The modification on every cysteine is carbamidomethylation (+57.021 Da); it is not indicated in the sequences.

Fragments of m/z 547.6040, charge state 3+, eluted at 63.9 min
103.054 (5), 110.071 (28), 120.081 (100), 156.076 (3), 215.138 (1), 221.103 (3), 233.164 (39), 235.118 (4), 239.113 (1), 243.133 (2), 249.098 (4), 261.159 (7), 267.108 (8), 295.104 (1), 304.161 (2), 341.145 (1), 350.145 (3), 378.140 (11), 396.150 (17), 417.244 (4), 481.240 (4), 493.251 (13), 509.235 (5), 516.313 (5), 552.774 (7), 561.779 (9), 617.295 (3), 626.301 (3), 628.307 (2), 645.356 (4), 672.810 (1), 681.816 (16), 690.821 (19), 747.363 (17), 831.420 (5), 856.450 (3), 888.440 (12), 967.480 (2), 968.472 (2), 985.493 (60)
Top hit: FLEEHPGGEEVLRE, 99%
Calculated monoisotopic mass: 1639.7842 Da
Backbone bonds with an ion: 10 of 13
Species: Homo sapiens
Observed mass: 1639.790 Da
Marked peaks: y(2) (304.161), y(3) (417.244), y(4) (516.313), y(5) (645.356), y(7) (831.420), y(8) (888.440), y(9) (985.493), y(9)^2 (493.251), y(10)^2 (561.779), y(11)^2 (626.301), y(12)^2 (690.821), b(2) (261.159), y(9)-H2O (967.480), y(9)-NH3 (968.472), y(10)-H2O^2 (552.774), y(11)-H2O^2 (617.295), y(12)-H2O^2 (681.816), a(2) (233.164), int(LE-CO) (215.138), int(HP) (235.118), int(EH-CO) (239.113), int(LE) (243.133), int(EH-H2O) (249.098), int(EH) (267.108), int(PGGE) (341.145), int(EEH-H2O) (378.140), int(EEH) (396.150), int(LEEH) (509.235), immonium H (110.071), immonium F (120.081)

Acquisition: The biological source of the sample is Homo sapiens. The sample: method: Q Exactive, LC-MS/MS. MS/MS fragmentation: HCD.